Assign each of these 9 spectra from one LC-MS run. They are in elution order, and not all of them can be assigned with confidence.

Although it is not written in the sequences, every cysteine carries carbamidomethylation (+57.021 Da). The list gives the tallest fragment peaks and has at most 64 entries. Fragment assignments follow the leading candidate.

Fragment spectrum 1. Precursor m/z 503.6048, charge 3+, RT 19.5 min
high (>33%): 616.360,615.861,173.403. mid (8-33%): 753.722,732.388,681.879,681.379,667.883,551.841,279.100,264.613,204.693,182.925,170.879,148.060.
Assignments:
y1: 148.060
y2: 279.100
b11 2+: 615.861
b12 2+: 681.379
b11 2+ isotope: 616.360
b12 2+ isotope: 681.879
Top hit: RRPAKPQAPVEME
Conf.: 60%
Other possibilities: none

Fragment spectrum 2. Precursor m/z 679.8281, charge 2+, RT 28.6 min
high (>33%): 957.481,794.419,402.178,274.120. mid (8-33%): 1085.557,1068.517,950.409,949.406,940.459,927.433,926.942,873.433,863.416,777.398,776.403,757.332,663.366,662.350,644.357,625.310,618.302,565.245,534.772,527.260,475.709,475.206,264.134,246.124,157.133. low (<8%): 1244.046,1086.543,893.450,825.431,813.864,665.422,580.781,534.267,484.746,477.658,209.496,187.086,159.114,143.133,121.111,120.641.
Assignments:
y5: 527.260
y8: 794.419
y9: 957.481
y10: 1085.557
b2: 274.120
b3: 402.178
b4: 565.245
y8-H2O: 776.403
y8-NH3: 777.398
y9-NH3: 940.459
y10-NH3: 1068.517
y10-H2O 2+: 534.267
a2: 246.124
y10-H2O 2+ isotope: 534.772
Top hit: SWQYPAVGHTVN
Conf.: 90%
Other possibilities: none
Formula: C62H87N17O18
Matched intensity: 57%
Cleavage: one end was not made by the enzyme

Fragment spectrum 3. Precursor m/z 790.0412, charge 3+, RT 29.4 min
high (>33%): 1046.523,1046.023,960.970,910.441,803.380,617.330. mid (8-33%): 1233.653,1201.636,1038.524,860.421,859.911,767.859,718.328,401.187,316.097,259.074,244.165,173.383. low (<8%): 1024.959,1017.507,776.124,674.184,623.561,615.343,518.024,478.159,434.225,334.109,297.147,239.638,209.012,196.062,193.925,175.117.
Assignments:
y1: 175.117
y12 2+: 718.328
y13 2+: 767.859
y14 2+: 803.380
y15 2+: 859.911
y16 2+: 910.441
y17 2+: 960.970
y18 2+: 1017.507
y19 2+: 1046.023
b3: 334.109
y7-NH3 2+: 434.225
b2-H2O: 259.074
b3-H2O: 316.097
y19 2+ isotope: 1046.523
Top hit: EM[Oxidation]GITTIAVYSDADRDAMHVR selected as M+1
Conf.: 90%
Other possibilities: none
Formula: C98H159N29O35S2
Matched intensity: 61%

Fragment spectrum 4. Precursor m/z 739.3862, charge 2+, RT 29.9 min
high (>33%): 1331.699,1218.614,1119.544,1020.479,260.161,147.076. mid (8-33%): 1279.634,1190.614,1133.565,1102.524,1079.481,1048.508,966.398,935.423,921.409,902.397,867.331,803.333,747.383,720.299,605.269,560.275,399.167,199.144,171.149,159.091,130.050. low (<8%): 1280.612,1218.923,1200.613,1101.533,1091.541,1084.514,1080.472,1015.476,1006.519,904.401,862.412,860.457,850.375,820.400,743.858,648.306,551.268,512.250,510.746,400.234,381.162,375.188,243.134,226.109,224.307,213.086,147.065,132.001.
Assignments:
y1: 147.076
y2: 260.161
y12: 1279.634
b2: 199.144
b8: 820.400
b9: 935.423
b10: 1048.508
b11: 1119.544
b11 2+: 560.275
b12: 1218.614
b13: 1331.699
y1-NH3: 130.050
y2-NH3: 243.134
b11-H2O: 1101.533
b11-NH3: 1102.524
b11-H2O 2+: 551.268
b12-H2O: 1200.613
a2: 171.149
a12: 1190.614
int. DP: 213.086
int. PNHDIA: 648.306
Top hit: VVGTDPNHDIAVLQ
Conf.: 99%
Other possibilities: none
Formula: C64H104N18O22
Matched intensity: 62%
Cleavage: one end was not made by the enzyme

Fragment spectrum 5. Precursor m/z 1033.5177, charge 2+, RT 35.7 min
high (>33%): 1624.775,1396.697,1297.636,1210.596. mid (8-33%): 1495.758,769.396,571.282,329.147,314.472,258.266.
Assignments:
y11: 1210.596
y12: 1297.636
y13: 1396.697
y14: 1495.758
y15: 1624.775
b3: 329.147
b5: 571.282
b7: 769.396
Top hit: AEQIEVVSSTSQFN[Deamidated]DIGIK
Conf.: 40%
Other possibilities: AEQIEVVSSTSQ[Deamidated]FNDIGIK (40%)

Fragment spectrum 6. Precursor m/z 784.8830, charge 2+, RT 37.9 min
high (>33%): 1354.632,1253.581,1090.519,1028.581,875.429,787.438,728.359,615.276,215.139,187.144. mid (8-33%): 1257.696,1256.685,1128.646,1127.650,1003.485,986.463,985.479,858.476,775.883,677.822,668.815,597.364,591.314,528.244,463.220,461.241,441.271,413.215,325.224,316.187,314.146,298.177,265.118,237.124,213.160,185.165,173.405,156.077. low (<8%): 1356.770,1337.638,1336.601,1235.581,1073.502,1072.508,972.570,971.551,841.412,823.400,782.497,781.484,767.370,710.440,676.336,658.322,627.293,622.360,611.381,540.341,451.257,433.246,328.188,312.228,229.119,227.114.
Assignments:
y1: 156.077
y2: 227.114
y3: 314.146
y4: 413.215
y5: 528.244
y6: 615.276
y7: 728.359
y8: 875.429
y9: 1003.485
y10: 1090.519
y11: 1253.581
y11 2+: 627.293
y12: 1354.632
y12 2+: 677.822
b2: 215.139
b3: 316.187
b7: 841.412
y9-H2O: 985.479
y9-NH3: 986.463
y10-H2O: 1072.508
y11-H2O: 1235.581
y12-H2O 2+: 668.815
b3-H2O: 298.177
b4-H2O: 461.241
b6-H2O: 676.336
b7-H2O: 823.400
a2: 187.144
p-H2O 2+: 775.883
int. TY-CO: 237.124
int. TY: 265.118
int. FLSD: 463.220
y10-H2O isotope: 1073.502
Top hit: TLTYSQFLSDVSAH
Conf.: 99%
Other possibilities: none
Formula: C70H105N17O24
Matched intensity: 70%
Cleavage: one end was not made by the enzyme

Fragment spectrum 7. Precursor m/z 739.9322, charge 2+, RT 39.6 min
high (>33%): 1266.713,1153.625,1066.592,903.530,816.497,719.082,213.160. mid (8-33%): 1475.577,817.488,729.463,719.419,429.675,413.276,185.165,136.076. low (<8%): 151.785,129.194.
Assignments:
y7: 729.463
y8: 816.497
y9: 903.530
y10: 1066.592
y11: 1153.625
y12: 1266.713
b2: 213.160
b4: 413.276
a2: 185.165
imm. Y: 136.076
Top hit: VLLSYSSGGLTLLR
Conf.: 90%
Other possibilities: none
Formula: C67H115N17O20
Matched intensity: 78%
Cleavage: one end was not made by the enzyme

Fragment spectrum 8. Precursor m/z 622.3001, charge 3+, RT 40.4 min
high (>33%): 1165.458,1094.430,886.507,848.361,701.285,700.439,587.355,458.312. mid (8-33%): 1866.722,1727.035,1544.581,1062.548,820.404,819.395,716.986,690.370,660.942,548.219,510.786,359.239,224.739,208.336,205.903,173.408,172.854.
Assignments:
y3: 359.239
y4: 458.312
y5: 587.355
y6: 700.439
y8: 886.507
b6: 701.285
b7: 848.361
b9: 1094.430
b10: 1165.458
Top hit: ARDNQ[Deamidated]DFMDALEVIAR
Conf.: 50%
Other possibilities: ARDN[Deamidated]QDFMDALEVIAR (45%)

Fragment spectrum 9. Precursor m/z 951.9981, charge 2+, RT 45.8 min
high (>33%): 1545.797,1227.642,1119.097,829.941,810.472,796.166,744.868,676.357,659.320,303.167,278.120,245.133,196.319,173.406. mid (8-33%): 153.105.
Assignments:
y3: 303.167
y12: 1227.642
y15: 1545.797
y16 2+: 829.941
b2: 245.133
b6: 676.357
b6-NH3: 659.320
Top hit: IMLGNFAQAFTHVGLVNA
Conf.: 60%
Other possibilities: none

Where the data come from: The biological source of the sample is Ferrimicrobium acidiphilum DSM 19497. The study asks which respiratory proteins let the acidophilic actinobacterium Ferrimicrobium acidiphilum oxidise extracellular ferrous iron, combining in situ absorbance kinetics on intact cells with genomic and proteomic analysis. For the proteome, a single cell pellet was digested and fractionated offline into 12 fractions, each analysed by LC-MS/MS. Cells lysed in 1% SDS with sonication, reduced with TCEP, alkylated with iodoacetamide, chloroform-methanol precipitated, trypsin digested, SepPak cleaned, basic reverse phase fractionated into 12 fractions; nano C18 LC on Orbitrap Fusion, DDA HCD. Experimental condition: strain: DSM 19497; material: cells. Digestion enzyme: trypsin. Recorded with HCD fragmentation (instrument: Orbitrap Fusion).